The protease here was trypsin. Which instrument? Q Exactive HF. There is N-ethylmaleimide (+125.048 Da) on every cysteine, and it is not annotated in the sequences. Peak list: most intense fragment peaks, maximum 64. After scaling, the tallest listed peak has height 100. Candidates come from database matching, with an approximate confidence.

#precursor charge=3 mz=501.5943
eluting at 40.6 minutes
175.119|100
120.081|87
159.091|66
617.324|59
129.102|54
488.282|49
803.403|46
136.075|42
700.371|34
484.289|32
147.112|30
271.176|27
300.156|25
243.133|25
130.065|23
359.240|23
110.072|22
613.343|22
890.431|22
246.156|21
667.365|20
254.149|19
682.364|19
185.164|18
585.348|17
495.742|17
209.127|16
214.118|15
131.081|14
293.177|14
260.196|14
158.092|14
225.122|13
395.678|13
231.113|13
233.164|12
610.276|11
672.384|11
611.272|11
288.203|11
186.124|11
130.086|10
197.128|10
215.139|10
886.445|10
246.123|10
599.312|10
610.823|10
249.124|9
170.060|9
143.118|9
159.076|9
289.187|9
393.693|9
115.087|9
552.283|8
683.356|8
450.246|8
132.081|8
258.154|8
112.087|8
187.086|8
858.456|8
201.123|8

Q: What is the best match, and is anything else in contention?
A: TRQNLSWEEIAR (99%)

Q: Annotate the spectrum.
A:
175.119  y1+
246.156  y2+
359.240  y3+
488.282  y4+
617.324  y5+
803.403  y6+
890.431  y7+
258.154  b2+
613.343  b5+
700.371  b6+
886.445  b7+
158.092  y1-NH3+
599.312  y5-H2O+
300.156  y5-H2O++
393.693  y6-NH3++
682.364  b6-H2O+
585.348  a5+
858.456  a7+
201.123  int(LS)
215.139  int(EI-CO)
225.122  int(EI-H2O)
243.133  int(EI)
112.087  imm. R-NH3
159.091  imm. W